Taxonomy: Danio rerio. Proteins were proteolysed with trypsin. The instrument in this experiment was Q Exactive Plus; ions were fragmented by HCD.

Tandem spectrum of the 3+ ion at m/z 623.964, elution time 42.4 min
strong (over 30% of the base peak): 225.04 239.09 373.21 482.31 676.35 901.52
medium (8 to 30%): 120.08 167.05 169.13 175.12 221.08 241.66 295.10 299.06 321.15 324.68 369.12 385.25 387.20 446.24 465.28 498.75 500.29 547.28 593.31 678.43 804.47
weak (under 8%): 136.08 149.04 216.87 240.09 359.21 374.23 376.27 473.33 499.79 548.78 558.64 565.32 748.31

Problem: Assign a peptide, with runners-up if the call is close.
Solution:
1. [+229.1629]-ESFT[+79.9663]PPGS[+79.9663]PVPPLR - secure

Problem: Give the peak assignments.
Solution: 120.08 Imm-F, 175.12 y1, 241.66 y4^2, 359.21 b1, 374.23 y7-98^2, 385.25 y3, 446.24 b2, 465.28 y4-17, 482.31 y4, 499.79 y10-98^2, 500.29 y10-98^2 13C, 548.78 y10^2, 565.32 a3, 593.31 b3, 676.35 b4-98, 678.43 y6, 804.47 y8-98, 901.52 y9-98

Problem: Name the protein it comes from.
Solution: Tumor protein D52 isoform X1 (tpd52, A0A8M2B6H9), residues 29 to 42.